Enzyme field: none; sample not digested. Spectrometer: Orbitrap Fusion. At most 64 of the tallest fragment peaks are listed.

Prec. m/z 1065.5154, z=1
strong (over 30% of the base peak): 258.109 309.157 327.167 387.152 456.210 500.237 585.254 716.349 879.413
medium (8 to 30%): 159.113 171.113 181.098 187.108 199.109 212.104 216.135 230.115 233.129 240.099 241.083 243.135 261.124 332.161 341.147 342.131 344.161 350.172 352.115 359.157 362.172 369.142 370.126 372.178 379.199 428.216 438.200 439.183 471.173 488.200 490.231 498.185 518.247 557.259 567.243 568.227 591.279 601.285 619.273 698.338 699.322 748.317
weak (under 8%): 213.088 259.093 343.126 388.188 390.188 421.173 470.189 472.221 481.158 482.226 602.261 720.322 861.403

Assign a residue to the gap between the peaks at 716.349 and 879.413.
Taking the difference yields 163.064, in agreement with tyrosine (Y), residue mass 163.063.

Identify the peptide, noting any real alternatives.
SVYPTQEEL
Estimated confidence: high, 99%

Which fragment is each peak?
390.188	y3+
518.247	y4+
716.349	y6+
879.413	y7+
187.108	b2+
350.172	b3+
243.135	y2-H2O+
372.178	y3-H2O+
500.237	y4-H2O+
601.285	y5-H2O+
698.338	y6-H2O+
699.322	y6-NH3+
861.403	y7-H2O+
159.113	a2+
309.157	int PTQ-H2O
327.167	int PTQ
341.147	int TQE-H2O
344.161	int YPT-H2O
359.157	int TQE
362.172	int YPT
369.142	int QEE-H2O
387.152	int QEE
456.210	int PTQE
488.200	int TQEE
490.231	int YPTQ
585.254	int PTQEE